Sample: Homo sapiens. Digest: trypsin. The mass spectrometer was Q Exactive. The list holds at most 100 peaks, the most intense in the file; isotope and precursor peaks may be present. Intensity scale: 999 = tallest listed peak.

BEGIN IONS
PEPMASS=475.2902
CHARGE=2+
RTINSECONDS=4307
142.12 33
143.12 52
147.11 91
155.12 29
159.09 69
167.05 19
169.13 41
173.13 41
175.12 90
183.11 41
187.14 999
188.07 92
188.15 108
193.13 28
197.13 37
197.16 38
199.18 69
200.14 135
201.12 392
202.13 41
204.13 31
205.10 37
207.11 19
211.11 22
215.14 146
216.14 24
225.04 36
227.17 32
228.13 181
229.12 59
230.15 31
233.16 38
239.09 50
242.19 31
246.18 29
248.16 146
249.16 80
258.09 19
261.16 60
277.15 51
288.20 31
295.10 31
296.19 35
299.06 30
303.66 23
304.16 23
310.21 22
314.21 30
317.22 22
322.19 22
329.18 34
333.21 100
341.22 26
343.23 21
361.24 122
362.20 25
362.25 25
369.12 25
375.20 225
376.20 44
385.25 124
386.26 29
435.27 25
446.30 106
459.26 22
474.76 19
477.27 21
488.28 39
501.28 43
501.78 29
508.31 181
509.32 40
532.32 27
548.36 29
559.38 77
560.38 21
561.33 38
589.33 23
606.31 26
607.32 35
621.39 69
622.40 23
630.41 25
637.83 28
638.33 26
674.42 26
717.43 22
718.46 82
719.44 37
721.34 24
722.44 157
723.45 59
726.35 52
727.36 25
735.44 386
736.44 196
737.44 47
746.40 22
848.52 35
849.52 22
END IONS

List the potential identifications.
TLNIFLTK
How sure: high, 99%

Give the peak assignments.
a2	187.14
y6	735.44
int NIF	375.20
y6 M+1	736.44
y4	508.31
b2	215.14
y2	248.16
y3	361.24
a2 M+1	188.15
y1	147.11
y5	621.39
y6 M+2	737.44
int NIF M+1	376.20
y4 M+1	509.32
int LNIF	488.28
a5	561.33
b2-H2O	197.13
y7	848.52
b3	329.18
y2-H2O	230.15
int LNI	341.22
y3 M+1	362.25
int FLT	362.20
b2 M+1	216.14
b5	589.33
y5 M+1	622.40
y7 M+1	849.52
y6-H2O	717.43
y3-H2O	343.23

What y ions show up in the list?
y1, y2, y3, y4, y5, y6 and y7.